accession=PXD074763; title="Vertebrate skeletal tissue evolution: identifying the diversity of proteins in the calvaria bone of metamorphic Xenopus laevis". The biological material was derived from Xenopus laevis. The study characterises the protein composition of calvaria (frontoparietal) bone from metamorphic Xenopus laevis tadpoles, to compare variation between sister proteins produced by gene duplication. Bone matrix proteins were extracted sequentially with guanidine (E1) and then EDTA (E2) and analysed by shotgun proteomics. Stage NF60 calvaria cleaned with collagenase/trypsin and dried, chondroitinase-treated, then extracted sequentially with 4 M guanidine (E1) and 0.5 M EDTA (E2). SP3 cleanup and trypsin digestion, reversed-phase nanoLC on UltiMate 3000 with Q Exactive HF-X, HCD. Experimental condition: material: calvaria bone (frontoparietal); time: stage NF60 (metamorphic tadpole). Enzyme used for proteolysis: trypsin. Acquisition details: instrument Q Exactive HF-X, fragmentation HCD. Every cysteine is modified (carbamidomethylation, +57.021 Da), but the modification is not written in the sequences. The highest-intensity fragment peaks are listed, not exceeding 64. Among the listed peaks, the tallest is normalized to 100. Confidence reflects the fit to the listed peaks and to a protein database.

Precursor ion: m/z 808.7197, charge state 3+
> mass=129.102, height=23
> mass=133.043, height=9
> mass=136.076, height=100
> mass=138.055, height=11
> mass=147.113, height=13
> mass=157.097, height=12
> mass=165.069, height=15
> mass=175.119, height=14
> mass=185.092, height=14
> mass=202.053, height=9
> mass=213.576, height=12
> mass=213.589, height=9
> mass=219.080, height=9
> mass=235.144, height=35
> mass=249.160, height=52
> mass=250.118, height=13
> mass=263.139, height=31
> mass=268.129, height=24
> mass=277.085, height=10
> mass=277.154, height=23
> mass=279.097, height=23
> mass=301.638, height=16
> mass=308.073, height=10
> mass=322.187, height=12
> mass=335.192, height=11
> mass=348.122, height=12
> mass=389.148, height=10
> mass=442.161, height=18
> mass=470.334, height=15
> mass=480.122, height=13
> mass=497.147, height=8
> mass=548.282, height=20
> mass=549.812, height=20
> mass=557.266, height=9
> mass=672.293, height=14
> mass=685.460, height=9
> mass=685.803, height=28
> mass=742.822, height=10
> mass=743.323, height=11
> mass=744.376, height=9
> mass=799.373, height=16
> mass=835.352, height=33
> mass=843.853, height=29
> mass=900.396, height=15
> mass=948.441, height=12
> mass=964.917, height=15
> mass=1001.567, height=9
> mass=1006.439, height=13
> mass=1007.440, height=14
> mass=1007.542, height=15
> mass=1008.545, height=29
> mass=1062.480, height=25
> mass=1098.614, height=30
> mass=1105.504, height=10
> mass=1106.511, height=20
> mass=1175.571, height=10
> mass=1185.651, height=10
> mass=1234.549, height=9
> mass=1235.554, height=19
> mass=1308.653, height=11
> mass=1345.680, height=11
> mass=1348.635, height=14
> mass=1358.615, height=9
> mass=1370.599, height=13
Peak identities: 147.113 y1 +K, 470.334 y4 +PLI, 685.460 y6 +SK, 1001.567 y10, 1098.614 y11 +P, 549.812 y11(2+), 1185.651 y12 +S, 1345.680 y13 +C, 263.139 b2 +VY, 129.102 y1-H2O, 235.144 a2, 389.148 int(MEQ), 133.043 Imm-C(cam), 136.076 Imm-Y
Peptide candidates:
1) VYMEQAEDICSPGSGDSKPLIK (confidence 90%)
Modified residues: only the fixed ones | Error: +1.0 ppm | Matched intensity: 29% | Neutral mass: 2423.137 Da | Residues the ladder does not order: V1-Y2, M3-I9, G13-D16, S17-K18, P19-I21